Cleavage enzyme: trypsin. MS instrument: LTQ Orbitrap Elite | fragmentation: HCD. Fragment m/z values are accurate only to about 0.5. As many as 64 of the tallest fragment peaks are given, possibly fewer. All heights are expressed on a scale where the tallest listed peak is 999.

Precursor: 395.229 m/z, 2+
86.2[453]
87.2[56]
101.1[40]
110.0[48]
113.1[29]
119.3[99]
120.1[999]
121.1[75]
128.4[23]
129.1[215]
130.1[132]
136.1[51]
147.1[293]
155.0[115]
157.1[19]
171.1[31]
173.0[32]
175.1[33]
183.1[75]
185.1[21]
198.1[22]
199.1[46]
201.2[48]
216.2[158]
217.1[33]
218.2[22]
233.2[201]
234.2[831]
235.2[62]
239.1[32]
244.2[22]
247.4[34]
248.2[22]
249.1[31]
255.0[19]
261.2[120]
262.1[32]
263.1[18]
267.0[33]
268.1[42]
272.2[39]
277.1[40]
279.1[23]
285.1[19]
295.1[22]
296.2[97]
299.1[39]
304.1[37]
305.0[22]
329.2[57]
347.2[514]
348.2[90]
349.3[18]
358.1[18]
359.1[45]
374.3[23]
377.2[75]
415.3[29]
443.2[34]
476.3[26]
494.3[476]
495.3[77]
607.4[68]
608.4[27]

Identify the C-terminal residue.
K, lysine.

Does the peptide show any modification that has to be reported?
Yes: cyclisation to pyroglutamate on the N-terminus.

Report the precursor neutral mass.
788.443 Da, the result of (m/z minus 1.00728) times 2.

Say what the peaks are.
y1 = 147.1 | y2 = 234.2 | y3 = 347.2 | y4 = 494.3 | y5 = 607.4 | b2 = 183.1 | b3 = 296.2 | b4 = 443.2 | y1-H2O = 129.1 | y2-H2O = 216.2 | y3-H2O = 329.2 | y4-H2O = 476.3 | b3-NH3 = 279.1 | a2 = 155.0 | a3 = 268.1 | immonium L/I = 86.2 | immonium F = 120.1 | y4 isotope = 495.3 | y5 isotope = 608.4

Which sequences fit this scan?
(-17.03)-QALFLSK
Conf.: 0.99

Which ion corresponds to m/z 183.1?
m/z 183.1, ion b2, the first 2 residues (QA), charge 1+.

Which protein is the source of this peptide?
Cell division protein FtsZ (ftsZ, B8I3X7, Ruminiclostridium cellulolyticum), residues 48 to 54.